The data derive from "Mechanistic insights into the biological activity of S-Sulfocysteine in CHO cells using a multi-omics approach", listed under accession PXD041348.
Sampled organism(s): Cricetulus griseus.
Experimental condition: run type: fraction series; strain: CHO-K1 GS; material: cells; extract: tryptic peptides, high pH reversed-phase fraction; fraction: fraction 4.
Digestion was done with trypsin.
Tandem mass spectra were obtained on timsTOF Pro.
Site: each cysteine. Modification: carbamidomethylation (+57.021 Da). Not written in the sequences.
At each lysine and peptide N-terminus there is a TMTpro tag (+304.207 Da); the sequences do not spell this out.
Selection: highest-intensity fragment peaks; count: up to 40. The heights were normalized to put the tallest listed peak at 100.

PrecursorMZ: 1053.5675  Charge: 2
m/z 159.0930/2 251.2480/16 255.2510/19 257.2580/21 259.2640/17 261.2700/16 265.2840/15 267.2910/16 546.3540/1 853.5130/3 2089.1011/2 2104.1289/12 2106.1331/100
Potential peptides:
* IQFVDWCPTGFK (possible)
Precursor neutral mass: 2105.120 Da
Fragment annotation: 2106.1331 (precursor); 853.5130 (y5); 159.0930 (imm W); 546.3540 (b2)